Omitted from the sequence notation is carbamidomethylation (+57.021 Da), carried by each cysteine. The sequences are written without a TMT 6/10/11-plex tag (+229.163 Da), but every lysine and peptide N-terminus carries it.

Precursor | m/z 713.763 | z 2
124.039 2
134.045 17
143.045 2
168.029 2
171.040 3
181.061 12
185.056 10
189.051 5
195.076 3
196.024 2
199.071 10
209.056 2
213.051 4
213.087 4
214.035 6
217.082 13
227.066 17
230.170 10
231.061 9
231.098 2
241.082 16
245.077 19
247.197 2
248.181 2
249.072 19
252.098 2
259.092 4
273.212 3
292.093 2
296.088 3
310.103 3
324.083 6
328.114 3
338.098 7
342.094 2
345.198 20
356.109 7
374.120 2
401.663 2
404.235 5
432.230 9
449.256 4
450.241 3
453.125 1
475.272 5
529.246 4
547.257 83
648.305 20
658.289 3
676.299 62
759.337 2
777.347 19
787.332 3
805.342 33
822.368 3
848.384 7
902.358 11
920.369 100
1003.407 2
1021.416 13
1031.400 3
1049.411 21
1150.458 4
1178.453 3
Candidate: DSDEEDEEDD
Confidence in the match: 99%
Also possible: none
Modified residues: only the fixed ones
Monoisotopic mass: 1425.5106 Da
Explained intensity: 81%
Source protein: Calcium-dependent secretion activator 1 (Cadps, Q62717)
Species: Rattus norvegicus
Neutral mass: 1425.511 Da
Residues the ladder does not order: none
Ions assigned:
124.039 2 unassigned
134.045 17 y1
143.045 2 unassigned
168.029 2 unassigned
171.040 3 unassigned
181.061 12 unassigned
185.056 10 unassigned
189.051 5 unassigned
195.076 3 unassigned
196.024 2 unassigned
199.071 10 unassigned
209.056 2 unassigned
213.051 4 unassigned
213.087 4 unassigned
214.035 6 unassigned
217.082 13 int(DE-CO)
227.066 17 int(DE-H2O)
230.170 10 tag ion
231.061 9 y2-H2O
231.098 2 int(EE-CO)
241.082 16 int(EE-H2O)
245.077 19 int(DE)
247.197 2 unassigned
248.181 2 unassigned
249.072 19 y2
252.098 2 unassigned
259.092 4 int(EE)
273.212 3 unassigned
292.093 2 unassigned
296.088 3 unassigned
310.103 3 unassigned
324.083 6 unassigned
328.114 3 unassigned
338.098 7 unassigned
342.094 2 unassigned
345.198 20 b1
356.109 7 int(DEE-H2O)
374.120 2 int(DEE)
401.663 2 unassigned
404.235 5 a2
432.230 9 b2
449.256 4 unassigned
450.241 3 unassigned
453.125 1 unassigned
475.272 5 unassigned
529.246 4 b3-H2O
547.257 83 b3
648.305 20 a4
658.289 3 b4-H2O
676.299 62 b4
759.337 2 unassigned
777.347 19 a5
787.332 3 b5-H2O
805.342 33 b5
822.368 3 unassigned
848.384 7 unassigned
902.358 11 b6-H2O
920.369 100 b6
1003.407 2 unassigned
1021.416 13 a7
1031.400 3 b7-H2O
1049.411 21 b7
1150.458 4 a8
1178.453 3 b8

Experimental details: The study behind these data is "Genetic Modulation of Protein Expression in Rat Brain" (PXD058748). The material is from Rattus norvegicus. Experimental condition: material: whole brain. The proteins were cleaved with trypsin. Mass spectrometer: Orbitrap Fusion. Fragmentation method: HCD.